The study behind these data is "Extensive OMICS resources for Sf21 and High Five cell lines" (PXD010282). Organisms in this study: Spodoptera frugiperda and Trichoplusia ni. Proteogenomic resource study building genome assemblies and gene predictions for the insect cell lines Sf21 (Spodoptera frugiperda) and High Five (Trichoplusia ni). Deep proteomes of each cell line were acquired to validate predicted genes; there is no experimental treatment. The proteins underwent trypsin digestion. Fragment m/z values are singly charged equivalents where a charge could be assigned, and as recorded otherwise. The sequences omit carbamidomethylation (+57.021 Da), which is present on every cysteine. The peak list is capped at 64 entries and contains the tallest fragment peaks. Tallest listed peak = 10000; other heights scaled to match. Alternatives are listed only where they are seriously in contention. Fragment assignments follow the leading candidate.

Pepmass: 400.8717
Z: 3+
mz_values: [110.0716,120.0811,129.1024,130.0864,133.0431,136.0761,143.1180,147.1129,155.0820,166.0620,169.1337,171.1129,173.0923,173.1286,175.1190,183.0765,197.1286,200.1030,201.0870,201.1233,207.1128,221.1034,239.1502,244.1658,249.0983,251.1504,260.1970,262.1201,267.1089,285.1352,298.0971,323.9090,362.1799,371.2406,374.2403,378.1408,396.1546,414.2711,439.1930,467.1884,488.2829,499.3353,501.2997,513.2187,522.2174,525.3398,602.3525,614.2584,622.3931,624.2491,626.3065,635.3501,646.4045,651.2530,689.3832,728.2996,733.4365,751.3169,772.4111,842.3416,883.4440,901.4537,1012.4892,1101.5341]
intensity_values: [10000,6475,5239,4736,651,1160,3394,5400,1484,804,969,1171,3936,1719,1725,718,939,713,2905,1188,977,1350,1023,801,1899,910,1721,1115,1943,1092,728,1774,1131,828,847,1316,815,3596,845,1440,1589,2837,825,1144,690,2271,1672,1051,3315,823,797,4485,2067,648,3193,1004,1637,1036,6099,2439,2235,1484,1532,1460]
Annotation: y1 (147.1129); y2 (260.1970); y3 (374.2403); y4 (488.2829); y5 (635.3501); y6 (772.4111); y7 (901.4537); y9 (1101.5341); b2 (171.1129); y1-H2O (129.1024); y1-NH3 (130.0864); y7-H2O (883.4440); y8-H2O (1012.4892); a2 (143.1180); internal-AE-CO (173.0923); internal-AE-H2O (183.0765); internal-AE (201.0870); internal-EH-H2O (249.0983); internal-FN (262.1201); internal-EH (267.1089); internal-HF (285.1352); internal-EEH-H2O (378.1408); internal-EEH (396.1546); internal-AEEH (467.1884); internal-HFNN (513.2187); H immonium (110.0716); F immonium (120.0811)
Assignment: VAEEHFNNLK 99%
Modified residues: none
Molecular formula: C53H81N15O17
Explained intensity: 60%
Neutral mass: 1199.593 Da